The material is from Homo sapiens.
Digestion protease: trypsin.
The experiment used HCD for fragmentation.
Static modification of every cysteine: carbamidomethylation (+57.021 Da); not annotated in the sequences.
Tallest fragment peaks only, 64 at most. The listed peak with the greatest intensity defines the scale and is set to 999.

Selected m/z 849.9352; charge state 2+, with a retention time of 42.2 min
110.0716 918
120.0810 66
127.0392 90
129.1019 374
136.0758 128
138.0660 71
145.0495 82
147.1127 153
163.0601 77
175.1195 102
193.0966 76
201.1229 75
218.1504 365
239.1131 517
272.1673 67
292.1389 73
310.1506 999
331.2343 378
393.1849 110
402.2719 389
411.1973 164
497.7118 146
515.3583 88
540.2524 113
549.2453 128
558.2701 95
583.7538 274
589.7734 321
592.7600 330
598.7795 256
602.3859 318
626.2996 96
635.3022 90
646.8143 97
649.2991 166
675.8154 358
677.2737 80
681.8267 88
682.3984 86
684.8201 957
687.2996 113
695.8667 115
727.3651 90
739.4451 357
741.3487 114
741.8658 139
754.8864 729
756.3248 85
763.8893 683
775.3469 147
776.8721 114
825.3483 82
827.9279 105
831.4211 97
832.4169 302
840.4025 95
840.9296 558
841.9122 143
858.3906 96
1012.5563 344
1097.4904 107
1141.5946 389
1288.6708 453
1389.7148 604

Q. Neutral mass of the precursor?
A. It is 1697.856 Da, since (m/z − 1.00728) × 2 gives that value.

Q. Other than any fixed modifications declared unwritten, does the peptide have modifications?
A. No, nothing to report.

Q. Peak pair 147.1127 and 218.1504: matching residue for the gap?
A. gap=71.0377; residue=alanine (A); residue mass=71.0371

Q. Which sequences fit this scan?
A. TAHTFESWHSLALAK
Probability correct: 0.99

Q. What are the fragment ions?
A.
110.07,imm. H
120.08,imm. F
129.10,y1-H2O
147.11,y1
201.12,y2-NH3
218.15,y2
239.11,int(HT)
292.14,b3-H2O
310.15,b3
331.23,y3
393.18,b4-H2O
402.27,y4
411.20,b4
515.36,y5
540.25,b5-H2O
549.25,b9^2
558.27,b5
583.75,b10-H2O^2
592.76,b10^2
602.39,y6
649.30,b11^2
675.82,b12-H2O^2
684.82,b12^2
687.30,b6
739.45,y7
741.35,b13^2
754.89,y13-H2O^2
756.32,b7-H2O
763.89,y13^2
776.87,b14^2
840.93,parent-H2O^2
1012.56,y9
1097.49,b9
1141.59,y10
1288.67,y11
1389.71,y12

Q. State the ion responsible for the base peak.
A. At m/z 310.1506: b3, corresponding to the first 3 residues (TAH), charge 1+.

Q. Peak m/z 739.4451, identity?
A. The peak at m/z 739.4451 belongs to y7, i.e. the last 7 residues (HSLALAK), charge 1+.

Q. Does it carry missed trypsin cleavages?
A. No missed sites.

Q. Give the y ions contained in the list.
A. y1, y2, y3, y4, y5, y6, y7, y9, y10, y11, y12 and y13.